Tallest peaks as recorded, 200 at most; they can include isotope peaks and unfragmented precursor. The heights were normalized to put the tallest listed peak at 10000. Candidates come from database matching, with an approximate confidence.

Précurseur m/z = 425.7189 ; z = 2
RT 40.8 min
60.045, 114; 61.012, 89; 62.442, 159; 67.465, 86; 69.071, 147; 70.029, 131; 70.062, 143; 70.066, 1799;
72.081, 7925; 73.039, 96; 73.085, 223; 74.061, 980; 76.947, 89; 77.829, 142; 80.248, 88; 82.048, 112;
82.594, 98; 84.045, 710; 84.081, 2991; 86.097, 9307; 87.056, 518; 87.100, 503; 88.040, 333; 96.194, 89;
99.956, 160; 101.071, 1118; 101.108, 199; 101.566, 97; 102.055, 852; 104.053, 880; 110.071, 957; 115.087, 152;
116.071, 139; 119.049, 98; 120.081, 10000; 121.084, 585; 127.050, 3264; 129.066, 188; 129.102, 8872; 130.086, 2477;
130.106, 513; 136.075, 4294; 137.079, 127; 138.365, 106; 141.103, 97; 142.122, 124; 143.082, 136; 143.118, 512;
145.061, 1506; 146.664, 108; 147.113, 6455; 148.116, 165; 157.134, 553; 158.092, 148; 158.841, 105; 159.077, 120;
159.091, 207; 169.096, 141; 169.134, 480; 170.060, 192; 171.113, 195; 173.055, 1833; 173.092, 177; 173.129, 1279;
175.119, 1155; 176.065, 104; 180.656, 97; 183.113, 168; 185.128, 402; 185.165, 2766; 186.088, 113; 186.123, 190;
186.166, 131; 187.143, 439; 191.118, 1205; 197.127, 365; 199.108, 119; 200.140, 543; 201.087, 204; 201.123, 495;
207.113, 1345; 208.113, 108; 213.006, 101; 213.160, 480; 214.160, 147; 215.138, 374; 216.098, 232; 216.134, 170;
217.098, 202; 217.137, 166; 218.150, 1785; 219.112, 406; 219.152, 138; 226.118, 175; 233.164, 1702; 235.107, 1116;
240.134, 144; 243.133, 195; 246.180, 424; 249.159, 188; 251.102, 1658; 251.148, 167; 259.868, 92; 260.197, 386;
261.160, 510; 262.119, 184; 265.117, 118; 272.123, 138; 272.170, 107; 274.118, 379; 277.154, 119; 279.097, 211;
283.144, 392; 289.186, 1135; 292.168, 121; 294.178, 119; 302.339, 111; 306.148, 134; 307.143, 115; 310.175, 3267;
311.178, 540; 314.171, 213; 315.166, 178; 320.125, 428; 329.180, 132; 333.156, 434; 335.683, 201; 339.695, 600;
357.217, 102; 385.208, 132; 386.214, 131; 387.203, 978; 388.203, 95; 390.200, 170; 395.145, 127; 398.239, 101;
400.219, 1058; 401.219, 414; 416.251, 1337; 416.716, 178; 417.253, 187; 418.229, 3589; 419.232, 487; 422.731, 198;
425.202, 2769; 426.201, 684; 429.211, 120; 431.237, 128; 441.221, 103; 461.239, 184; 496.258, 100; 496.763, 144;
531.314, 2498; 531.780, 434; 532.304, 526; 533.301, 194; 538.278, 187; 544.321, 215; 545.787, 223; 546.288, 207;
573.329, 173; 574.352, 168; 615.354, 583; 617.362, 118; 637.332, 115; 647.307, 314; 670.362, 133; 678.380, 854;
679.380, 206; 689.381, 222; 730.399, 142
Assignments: 84.05: Imm-E-H2O | 84.08: Imm-K-NH3 | 86.10: Imm-L/I | 87.10: Imm-L/I 13C | 88.04: Imm-D | 101.11: Imm-K | 102.06: Imm-E | 120.08: Imm-F | 121.08: Imm-F 13C | 129.10: y1-H2O | 130.09: y1-NH3 | 130.11: y1-H2O 13C | 145.06: a2 | 147.11: y1 | 148.12: y1 13C | 173.06: b2 | 200.14: y2-H2O | 201.12: y2-NH3 | 218.15: y2 | 219.15: y2 13C | 272.12: internal EAA | 289.19: y3 | 314.17: internal IEA | 320.13: b3 | 339.70: y6++ | 385.21: internal IEAA | 390.20: internal FIE | 400.22: y4-H2O | 401.22: y4-H2O 13C | 416.72: precursor-H2O++ | 418.23: y4 | 419.23: y4 13C | 461.24: internal FIEA | 531.31: y5 | 678.38: y6 | 679.38: y6 13C
Peptide matches:
1) GDFIEAAK, probability 99%
Modified residues: none | Observed mass: 849.423 Da | Residues the ladder does not order: G1-D2

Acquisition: Proteins were proteolysed with trypsin.